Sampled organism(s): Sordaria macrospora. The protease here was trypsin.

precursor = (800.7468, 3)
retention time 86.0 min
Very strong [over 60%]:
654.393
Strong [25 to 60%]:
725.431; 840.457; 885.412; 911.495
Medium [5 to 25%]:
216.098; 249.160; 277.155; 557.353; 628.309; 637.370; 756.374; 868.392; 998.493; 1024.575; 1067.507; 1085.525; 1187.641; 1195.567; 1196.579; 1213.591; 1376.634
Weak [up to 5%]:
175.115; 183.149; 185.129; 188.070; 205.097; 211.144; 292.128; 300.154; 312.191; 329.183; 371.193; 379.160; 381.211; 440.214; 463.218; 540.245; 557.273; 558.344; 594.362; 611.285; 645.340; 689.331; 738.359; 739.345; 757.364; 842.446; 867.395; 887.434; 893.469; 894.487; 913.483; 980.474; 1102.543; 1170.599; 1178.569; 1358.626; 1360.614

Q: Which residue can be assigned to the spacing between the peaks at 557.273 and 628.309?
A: The observed gap, 71.036, agrees with the residue mass of alanine (A), 71.037.

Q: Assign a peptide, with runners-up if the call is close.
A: PLTMNAQELSQYLADAPPSVVR
Confidence in the match: near certain, 99%
Competing matches: none found

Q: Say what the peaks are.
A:
  183.149 a2+
  185.129 internal LA
  211.144 b2+
  216.098 internal SQ
  249.160 internal YL-CO
  277.155 internal YL
  292.128 internal QY
  300.154 internal LAD
  312.191 b3+
  329.183 internal LSQ
  371.193 internal QEL
  379.160 internal SQY
  381.211 internal PPSV
  463.218 internal YLAD
  540.245 b5-NH3+
  557.273 b5+
  611.285 b6-NH3+
  628.309 b6+
  637.370 y6-NH3+
  654.393 y6+
  725.431 y7+
  738.359 b7-H2O+
  739.345 b7-NH3+
  756.374 b7+
  840.457 y8+
  867.395 b8-H2O+
  868.392 b8-NH3+
  885.412 b8+
  911.495 y9+
  913.483 y17-H2O++
  980.474 b9-H2O+
  998.493 b9+
  1024.575 y10+
  1067.507 b10-H2O+
  1085.525 b10+
  1170.599 y11-NH3+
  1187.641 y11+
  1195.567 b11-H2O+
  1196.579 b11-H2O+ isotope
  1213.591 b11+
  1358.626 b12-H2O+
  1376.634 b12+

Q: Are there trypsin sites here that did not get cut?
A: No missed sites.

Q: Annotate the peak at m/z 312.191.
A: The signal at m/z 312.191 corresponds to b3+, namely the first 3 residues (PLT), charge 1+.

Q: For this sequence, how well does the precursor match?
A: The mass error is +1.3 ppm, as the calculated m/z is 800.7458.